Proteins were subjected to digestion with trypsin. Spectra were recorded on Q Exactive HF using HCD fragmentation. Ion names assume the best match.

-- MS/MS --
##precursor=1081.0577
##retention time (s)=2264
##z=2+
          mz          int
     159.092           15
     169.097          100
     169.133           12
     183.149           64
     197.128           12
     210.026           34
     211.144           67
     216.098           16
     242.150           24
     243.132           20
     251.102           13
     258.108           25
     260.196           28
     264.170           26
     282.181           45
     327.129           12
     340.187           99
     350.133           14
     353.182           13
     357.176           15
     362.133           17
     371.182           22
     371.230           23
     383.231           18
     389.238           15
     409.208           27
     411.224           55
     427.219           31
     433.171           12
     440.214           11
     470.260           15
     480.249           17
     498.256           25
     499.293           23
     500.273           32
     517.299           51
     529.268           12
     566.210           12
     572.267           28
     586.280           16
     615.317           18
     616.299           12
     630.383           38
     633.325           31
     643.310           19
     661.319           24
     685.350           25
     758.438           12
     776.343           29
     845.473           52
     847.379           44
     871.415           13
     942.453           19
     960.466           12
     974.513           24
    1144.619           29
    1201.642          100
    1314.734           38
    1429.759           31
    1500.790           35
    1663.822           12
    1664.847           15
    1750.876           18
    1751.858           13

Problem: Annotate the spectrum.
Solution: 260.20 [y2], 389.24 [y3], 517.30 [y4], 630.38 [y5], 758.44 [y6], 845.47 [y7], 974.51 [y8], 1144.62 [y10], 1201.64 [y11], 1314.73 [y12], 1429.76 [y13], 1500.79 [y14], 1750.88 [y16], 169.10 [b2], 282.18 [b3], 411.22 [b4], 498.26 [b5], 661.32 [b6], 847.38 [b8], 960.47 [b9], 371.23 [y3-H2O], 499.29 [y4-H2O], 500.27 [y4-NH3], 264.17 [b3-H2O], 480.25 [b5-H2O], 643.31 [b6-H2O], 942.45 [b9-H2O], 383.23 [a4], 470.26 [a5], 633.33 [a6], 183.15 [int. PL-CO], 211.14 [int. PL], 216.10 [int. SQ], 242.15 [int. QI], 243.13 [int. LE], 251.10 [int. SY], 258.11 [int. QE], 340.19 [int. PLE], 350.13 [int. YAD], 357.18 [int. ADIG], 427.22 [int. PLES]

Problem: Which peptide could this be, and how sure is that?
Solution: APLESYADIGGLESQIQEIK
Estimated probability: 99%

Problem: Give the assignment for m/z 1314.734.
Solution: mz=1314.734; ion=y12; description=the last 12 residues (IGGLESQIQEIK), charge 1+

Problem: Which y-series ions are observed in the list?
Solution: y2, y3, y4, y5, y6, y7, y8, y10, y11, y12, y13, y14 and y16.